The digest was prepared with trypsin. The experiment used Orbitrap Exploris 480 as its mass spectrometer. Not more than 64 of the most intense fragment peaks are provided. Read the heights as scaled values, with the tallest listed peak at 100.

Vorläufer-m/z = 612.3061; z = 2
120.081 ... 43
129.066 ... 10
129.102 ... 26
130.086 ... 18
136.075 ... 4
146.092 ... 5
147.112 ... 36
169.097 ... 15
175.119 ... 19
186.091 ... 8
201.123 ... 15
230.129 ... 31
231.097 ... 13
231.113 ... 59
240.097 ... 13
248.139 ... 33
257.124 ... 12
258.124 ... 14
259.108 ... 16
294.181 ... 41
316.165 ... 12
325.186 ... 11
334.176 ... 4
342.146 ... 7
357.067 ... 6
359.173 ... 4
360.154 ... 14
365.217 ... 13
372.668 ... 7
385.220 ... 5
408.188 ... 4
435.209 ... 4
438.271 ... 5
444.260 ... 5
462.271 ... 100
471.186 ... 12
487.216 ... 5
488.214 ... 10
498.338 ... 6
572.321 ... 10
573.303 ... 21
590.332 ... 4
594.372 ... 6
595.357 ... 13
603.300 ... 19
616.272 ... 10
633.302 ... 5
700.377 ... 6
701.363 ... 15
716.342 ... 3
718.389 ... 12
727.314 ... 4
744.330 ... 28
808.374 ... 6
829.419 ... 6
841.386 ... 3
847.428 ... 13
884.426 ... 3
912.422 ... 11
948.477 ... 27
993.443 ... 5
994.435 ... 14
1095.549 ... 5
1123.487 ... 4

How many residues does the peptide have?
Peptide length = 10 residues.

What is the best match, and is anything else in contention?
1) QFTEQQPAFK (prob. 99%)

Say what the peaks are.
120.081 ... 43 imm. F
129.066 ... 10 unknown
129.102 ... 26 y1-H2O
130.086 ... 18 y1-NH3
136.075 ... 4 unknown
146.092 ... 5 unknown
147.112 ... 36 y1
169.097 ... 15 internal-PA
175.119 ... 19 unknown
186.091 ... 8 unknown
201.123 ... 15 unknown
230.129 ... 31 unknown
231.097 ... 13 internal-TE
231.113 ... 59 unknown
240.097 ... 13 unknown
248.139 ... 33 a2
257.124 ... 12 internal-QQ
258.124 ... 14 b2-H2O
259.108 ... 16 b2-NH3
294.181 ... 41 y2
316.165 ... 12 internal-PAF
325.186 ... 11 unknown
334.176 ... 4 unknown
342.146 ... 7 unknown
357.067 ... 6 unknown
359.173 ... 4 b3-H2O
360.154 ... 14 b3-NH3
365.217 ... 13 y3
372.668 ... 7 unknown
385.220 ... 5 unknown
408.188 ... 4 unknown
435.209 ... 4 unknown
438.271 ... 5 unknown
444.260 ... 5 y4-H2O
462.271 ... 100 y4
471.186 ... 12 unknown
487.216 ... 5 internal-TEQQ
488.214 ... 10 b4-H2O
498.338 ... 6 unknown
572.321 ... 10 unknown
573.303 ... 21 y5-NH3
590.332 ... 4 y5
594.372 ... 6 unknown
595.357 ... 13 unknown
603.300 ... 19 precursor-H2O²⁺
616.272 ... 10 b5-H2O
633.302 ... 5 unknown
700.377 ... 6 unknown
701.363 ... 15 y6-NH3
716.342 ... 3 unknown
718.389 ... 12 y6
727.314 ... 4 unknown
744.330 ... 28 b6-H2O
808.374 ... 6 unknown
829.419 ... 6 y7-H2O
841.386 ... 3 b7-H2O
847.428 ... 13 y7
884.426 ... 3 unknown
912.422 ... 11 b8-H2O
948.477 ... 27 y8
993.443 ... 5 unknown
994.435 ... 14 unknown
1095.549 ... 5 y9
1123.487 ... 4 unknown

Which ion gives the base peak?
m/z 462.271 represents y4, namely the last 4 residues (PAFK), charge 1+.

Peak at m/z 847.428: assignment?
m/z: 847.428 | Ion: y7 | Description: the last 7 residues (EQQPAFK), charge 1+

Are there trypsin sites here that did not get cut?
The peptide contains none.